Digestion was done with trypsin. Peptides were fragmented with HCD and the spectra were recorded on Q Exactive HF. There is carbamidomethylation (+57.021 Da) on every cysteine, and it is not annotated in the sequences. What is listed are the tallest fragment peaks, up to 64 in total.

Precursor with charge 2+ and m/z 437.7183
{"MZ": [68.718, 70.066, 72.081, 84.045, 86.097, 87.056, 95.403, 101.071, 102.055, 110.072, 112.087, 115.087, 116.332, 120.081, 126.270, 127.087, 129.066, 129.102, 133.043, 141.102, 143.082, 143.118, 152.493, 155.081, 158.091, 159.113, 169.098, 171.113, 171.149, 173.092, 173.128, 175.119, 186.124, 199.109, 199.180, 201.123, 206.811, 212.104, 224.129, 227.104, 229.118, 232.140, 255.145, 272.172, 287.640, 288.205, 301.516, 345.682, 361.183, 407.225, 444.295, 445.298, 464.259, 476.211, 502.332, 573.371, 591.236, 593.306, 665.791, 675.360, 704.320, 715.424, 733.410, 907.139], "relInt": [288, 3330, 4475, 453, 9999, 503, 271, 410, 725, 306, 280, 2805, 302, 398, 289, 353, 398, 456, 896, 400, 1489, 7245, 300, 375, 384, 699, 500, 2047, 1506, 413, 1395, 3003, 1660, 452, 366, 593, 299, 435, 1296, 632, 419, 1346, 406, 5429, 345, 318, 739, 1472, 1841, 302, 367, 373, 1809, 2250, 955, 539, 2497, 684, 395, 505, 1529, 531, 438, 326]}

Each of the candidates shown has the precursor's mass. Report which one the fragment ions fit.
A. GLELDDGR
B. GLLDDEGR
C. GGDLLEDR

The answer is B, GLLDDEGR.

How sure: 0.99
Fragment annotation: Imm-E-H2O = 84.05, Imm-L/I = 86.10, Imm-E = 102.06, Imm-R-NH3 = 112.09, a2 = 143.12, y1-NH3 = 158.09, b2 = 171.11, y1 = 175.12, int LD-CO = 201.12, int LD = 229.12, y2 = 232.14, y3 = 361.18, y4 = 476.21, y5 = 591.24, y6 = 704.32